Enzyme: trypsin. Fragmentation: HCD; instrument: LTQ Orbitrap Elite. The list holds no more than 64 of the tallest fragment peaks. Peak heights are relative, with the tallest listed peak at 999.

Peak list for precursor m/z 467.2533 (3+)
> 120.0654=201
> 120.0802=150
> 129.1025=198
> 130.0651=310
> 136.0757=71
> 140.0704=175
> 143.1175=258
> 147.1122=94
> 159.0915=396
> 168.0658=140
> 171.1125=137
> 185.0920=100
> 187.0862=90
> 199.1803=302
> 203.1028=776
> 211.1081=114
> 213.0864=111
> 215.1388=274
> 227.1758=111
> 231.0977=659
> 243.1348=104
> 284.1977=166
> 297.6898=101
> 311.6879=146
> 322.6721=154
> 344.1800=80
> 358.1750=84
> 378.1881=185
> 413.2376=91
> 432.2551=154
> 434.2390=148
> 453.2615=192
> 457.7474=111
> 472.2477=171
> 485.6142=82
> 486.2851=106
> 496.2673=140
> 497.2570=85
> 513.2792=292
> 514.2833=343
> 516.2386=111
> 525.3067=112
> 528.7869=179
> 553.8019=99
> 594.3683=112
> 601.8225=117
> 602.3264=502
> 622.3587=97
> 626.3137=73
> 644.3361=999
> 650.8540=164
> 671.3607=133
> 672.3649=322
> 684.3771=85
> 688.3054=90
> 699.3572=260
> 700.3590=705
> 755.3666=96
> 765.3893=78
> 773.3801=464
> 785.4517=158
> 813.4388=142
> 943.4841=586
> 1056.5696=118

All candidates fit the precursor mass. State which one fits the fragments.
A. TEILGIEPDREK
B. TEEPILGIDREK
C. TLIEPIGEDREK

A, namely TEILGIEPDREK. How many b and y ions match? 12 for A, 3 for B and 5 for C.

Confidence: 0.99
Assigned peaks: 129.1025 y1-H2O | 143.1175 internal-LG-CO | 147.1122 y1 | 171.1125 internal-LG | 199.1803 internal-IL-CO | 203.1028 a2 | 213.0864 b2-H2O | 215.1388 internal-EI-CO | 227.1758 internal-IL | 231.0977 b2 | 243.1348 internal-EI | 284.1977 internal-ILG | 322.6721 y5^2 | 344.1800 b3 | 378.1881 y6-H2O^2 | 413.2376 internal-EILG | 432.2551 y3 | 472.2477 y8^2 | 514.2833 b5 | 528.7869 y9^2 | 553.8019 b10-H2O^2 | 644.3361 y5 | 755.3666 y6-H2O | 773.3801 y6 | 943.4841 y8 | 1056.5696 y9